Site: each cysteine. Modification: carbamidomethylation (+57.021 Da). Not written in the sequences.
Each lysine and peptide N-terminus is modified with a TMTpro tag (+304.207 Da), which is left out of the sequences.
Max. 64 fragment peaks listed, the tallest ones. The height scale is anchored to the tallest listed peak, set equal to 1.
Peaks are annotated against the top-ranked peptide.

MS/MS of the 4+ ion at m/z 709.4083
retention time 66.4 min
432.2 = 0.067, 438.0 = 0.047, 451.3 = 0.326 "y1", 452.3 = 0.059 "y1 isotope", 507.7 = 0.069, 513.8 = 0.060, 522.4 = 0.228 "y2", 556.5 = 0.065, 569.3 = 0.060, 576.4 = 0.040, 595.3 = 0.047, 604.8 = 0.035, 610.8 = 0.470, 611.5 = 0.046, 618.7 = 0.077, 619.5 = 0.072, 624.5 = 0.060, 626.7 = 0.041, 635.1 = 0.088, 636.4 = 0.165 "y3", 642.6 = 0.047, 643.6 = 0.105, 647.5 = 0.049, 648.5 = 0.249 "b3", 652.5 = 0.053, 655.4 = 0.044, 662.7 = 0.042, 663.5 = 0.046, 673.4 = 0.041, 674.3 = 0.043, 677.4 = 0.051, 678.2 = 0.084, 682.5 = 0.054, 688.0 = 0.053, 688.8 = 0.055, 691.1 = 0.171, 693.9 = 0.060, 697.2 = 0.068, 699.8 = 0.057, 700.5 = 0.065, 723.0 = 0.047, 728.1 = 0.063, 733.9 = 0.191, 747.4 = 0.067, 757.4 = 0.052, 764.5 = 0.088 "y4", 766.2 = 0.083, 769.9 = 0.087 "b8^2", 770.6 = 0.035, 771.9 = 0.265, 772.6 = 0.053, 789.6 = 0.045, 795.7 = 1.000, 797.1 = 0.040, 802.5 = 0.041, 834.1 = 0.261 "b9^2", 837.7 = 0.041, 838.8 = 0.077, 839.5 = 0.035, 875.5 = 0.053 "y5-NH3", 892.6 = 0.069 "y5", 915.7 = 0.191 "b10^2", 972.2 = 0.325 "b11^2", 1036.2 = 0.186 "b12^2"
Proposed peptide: LTEDKETLQYLQQNAK
ID confidence: 99%
Alternatives: n/a
Modifications: only the fixed ones
Calculated monoisotopic mass: 2833.6007 Da
Precursor error: +1.2 ppm
Explained intensity: 33%
Bonds covered: 9 of 15
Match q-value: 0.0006
Species: Homo sapiens
Observed mass: 2833.604 Da

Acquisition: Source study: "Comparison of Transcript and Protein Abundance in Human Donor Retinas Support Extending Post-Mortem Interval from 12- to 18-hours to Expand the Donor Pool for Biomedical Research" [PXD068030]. Origin (species): Homo sapiens. Recorded for this sample: material: retina (macular punch inferior to fovea); mixed in multiplex: post-mortem interval 12 h and 18 h, 7 donors; fraction: high pH fraction 29% acetonitrile. Digest: trypsin. Mass spectrometer: Orbitrap Eclipse. Fragmentation method: CID. Fragment tolerance: 0.5 m/z.